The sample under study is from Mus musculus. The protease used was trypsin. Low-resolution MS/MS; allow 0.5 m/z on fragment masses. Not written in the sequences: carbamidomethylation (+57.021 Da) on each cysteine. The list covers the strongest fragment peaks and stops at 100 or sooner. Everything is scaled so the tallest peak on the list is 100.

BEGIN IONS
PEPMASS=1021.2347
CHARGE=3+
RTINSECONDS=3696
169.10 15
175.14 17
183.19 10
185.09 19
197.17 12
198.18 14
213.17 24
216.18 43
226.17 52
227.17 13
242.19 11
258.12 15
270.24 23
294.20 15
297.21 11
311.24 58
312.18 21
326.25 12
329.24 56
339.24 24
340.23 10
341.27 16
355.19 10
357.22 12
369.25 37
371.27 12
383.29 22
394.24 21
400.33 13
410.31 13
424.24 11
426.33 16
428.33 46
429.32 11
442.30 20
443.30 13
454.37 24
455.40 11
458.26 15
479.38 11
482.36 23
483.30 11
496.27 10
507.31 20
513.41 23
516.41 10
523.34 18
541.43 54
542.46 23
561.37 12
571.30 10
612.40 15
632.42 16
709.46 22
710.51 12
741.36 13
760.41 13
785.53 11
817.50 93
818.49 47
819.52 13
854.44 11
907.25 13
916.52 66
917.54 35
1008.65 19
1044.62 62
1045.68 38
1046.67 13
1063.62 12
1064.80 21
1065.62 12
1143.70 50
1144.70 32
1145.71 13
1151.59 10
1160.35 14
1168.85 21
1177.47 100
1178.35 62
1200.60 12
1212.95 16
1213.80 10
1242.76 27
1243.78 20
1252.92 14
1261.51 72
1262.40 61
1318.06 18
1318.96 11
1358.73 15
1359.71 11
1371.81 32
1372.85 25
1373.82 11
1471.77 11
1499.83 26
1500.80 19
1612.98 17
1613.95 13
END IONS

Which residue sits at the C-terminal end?
Arginine (R)

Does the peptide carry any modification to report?
No reportable modification.

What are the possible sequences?
SKLVLPAPQISDAELQEVVKVGQASEVAR
Match confidence: 99%

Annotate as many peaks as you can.
175.14 -> y1+ | 198.18 -> b2-H2O+ | 216.18 -> b2+ | 311.24 -> b3-H2O+ | 329.24 -> b3+ | 410.31 -> b4-H2O+ | 428.33 -> b4+ | 429.32 -> b4+ 13C | 513.41 -> a5+ | 541.43 -> b5+ | 542.46 -> b5+ 13C | 561.37 -> y5+ | 632.42 -> y6+ | 709.46 -> b7+ | 710.51 -> b7+ 13C | 760.41 -> y7+ | 817.50 -> y8+ | 818.49 -> y8+ 13C | 907.25 -> y17++ | 916.52 -> y9+ | 917.54 -> y9+ 13C | 1044.62 -> y10+ | 1045.68 -> y10+ 13C | 1064.80 -> y20++ or b20-H2O++ | 1143.70 -> y11+ | 1144.70 -> y11+ 13C | 1177.47 -> y22++ | 1212.95 -> y23++ | 1242.76 -> y12+ | 1243.78 -> y12+ 13C | 1261.51 -> y24++ | 1318.06 -> y25++ | 1371.81 -> y13+ | 1372.85 -> y13+ 13C | 1499.83 -> y14+ | 1500.80 -> y14+ 13C | 1612.98 -> y15+ | 1613.95 -> y15+ 13C

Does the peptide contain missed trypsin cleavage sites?
2 in total, after K2 and K20.

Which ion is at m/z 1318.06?
Ion: y25++. m/z: 1318.06. Corresponds to the last 25 residues (LPAPQISDAELQEVVKVGQASEVAR), charge 2+.

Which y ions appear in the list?
y1, y5, y6, y7, y8, y9, y10, y11, y12, y13, y14, y15, y17, y22, y23, y24 and y25.